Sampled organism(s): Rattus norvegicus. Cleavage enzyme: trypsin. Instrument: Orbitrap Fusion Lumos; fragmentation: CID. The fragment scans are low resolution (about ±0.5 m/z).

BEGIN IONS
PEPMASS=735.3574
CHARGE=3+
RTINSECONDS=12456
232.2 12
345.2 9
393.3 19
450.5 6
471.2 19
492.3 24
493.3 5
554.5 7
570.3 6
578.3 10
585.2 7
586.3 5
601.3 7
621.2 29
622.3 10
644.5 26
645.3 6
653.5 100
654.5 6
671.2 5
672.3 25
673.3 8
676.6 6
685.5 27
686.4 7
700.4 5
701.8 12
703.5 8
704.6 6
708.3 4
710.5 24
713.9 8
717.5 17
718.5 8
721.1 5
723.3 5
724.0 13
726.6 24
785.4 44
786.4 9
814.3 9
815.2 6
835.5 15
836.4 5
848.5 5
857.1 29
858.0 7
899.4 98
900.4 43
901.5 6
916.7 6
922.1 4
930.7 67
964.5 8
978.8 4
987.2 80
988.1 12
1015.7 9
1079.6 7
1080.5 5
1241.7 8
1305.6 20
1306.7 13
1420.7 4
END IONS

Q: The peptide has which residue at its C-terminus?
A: Arginine, R.

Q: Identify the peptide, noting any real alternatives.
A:
#1 [TMT6plex]-GAQDALNPEDEVDEFLGR: very high, 99%

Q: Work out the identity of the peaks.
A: {"232.2": "y2", "345.2": "y3", "393.3": "b6^2", "492.3": "y4", "493.3": "y4 13C", "601.3": "b4", "621.2": "y5", "622.3": "y5 13C", "653.5": "y11^2", "672.3": "b5", "673.3": "b5 13C", "685.5": "b11^2", "710.5": "y12^2", "785.4": "b6", "786.4": "b6 13C", "835.5": "y7", "836.4": "y7 13C", "857.1": "b14^2", "899.4": "b7", "900.4": "b7 13C", "930.7": "b15^2", "964.5": "y8", "987.2": "b16^2", "1015.7": "b17^2", "1079.6": "y9", "1080.5": "y9 13C", "1305.6": "y11", "1306.7": "y11 13C"}